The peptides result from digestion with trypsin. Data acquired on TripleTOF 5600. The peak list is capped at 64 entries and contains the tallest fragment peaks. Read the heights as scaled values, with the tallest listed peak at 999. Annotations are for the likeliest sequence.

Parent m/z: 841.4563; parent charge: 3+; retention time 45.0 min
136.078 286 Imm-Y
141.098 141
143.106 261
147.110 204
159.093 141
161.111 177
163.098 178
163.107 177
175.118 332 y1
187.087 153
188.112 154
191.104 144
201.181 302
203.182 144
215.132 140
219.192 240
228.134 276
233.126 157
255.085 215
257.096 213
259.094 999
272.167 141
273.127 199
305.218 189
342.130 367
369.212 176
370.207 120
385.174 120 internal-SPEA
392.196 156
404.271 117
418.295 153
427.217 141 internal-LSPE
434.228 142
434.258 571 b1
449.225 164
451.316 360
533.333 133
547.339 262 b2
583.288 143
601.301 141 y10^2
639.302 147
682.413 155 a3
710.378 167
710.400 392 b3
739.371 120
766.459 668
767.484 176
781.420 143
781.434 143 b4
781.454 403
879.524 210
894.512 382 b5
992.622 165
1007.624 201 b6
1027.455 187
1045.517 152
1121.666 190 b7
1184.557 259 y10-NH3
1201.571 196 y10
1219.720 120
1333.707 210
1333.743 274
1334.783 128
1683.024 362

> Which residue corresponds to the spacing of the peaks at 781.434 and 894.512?
The match is leucine or isoleucine (L/I): gap 113.078, residue mass 113.084.

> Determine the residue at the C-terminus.
R = arginine.

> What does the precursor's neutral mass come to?
2521.347 Da, which is the difference m/z − 1.00728 multiplied by 3.

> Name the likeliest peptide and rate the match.
[iTRAQ8plex]-ELYALLNLSPEASDEEIRR (firm)